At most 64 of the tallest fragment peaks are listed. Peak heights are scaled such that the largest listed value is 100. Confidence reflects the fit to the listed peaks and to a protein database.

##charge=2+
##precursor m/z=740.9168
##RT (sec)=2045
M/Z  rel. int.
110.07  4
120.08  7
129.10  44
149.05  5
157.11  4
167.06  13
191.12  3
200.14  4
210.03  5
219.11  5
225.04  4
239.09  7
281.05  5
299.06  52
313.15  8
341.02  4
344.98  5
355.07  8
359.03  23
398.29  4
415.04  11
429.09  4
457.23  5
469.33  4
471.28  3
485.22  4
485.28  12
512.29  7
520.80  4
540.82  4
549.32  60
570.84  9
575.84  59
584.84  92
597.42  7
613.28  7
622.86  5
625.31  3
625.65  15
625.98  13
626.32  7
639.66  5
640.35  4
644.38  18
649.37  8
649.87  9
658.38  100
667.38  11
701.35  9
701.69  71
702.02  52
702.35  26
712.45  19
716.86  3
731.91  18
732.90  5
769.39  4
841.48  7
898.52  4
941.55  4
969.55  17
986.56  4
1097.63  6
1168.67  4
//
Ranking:
1) RKIAKDEGAKAFF [confident]
Mods: none | Share of listed intensity explained: 50% | From protein: ADP/ATP translocase 1 (SLC25A4, P12235) | Measured neutral mass: 1479.819 Da | Stretches of unproven order: R1-I3
Annotated peaks: 120.08 (imm(F)) | 191.12 (internal AF-CO) | 200.14 (internal AK) | 219.11 (internal AF) | 313.15 (y2) | 398.29 (b3) | 469.33 (b4) | 485.28 (b9++) | 512.29 (y4) | 540.82 (b10-NH3++) | 549.32 (b10++) | 575.84 (b11-H2O++) | 584.84 (b11++) | 597.42 (b5) | 640.35 (y6) | 649.37 (b12-H2O++) | 649.87 (b12-NH3++) | 658.38 (b12++) | 712.45 (b6) | 731.91 (precursor-H2O++) | 769.39 (y7) | 841.48 (b7) | 898.52 (b8) | 941.55 (a9) | 969.55 (b9) | 1097.63 (b10) | 1168.67 (b11)

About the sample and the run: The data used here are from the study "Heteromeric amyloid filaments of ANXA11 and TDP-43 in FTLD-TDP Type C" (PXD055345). The biological material was derived from Homo sapiens. Sample conditions: material: prefrontal cortex, sarkosyl-insoluble filament extract; clinical group: FTLD-TDP type C; extract: sarkosyl-insoluble, chymotrypsin digest; fraction: 3. Proteolysis: chymotrypsin. Instrument used: Q Exactive Plus. Fragmentation used: HCD.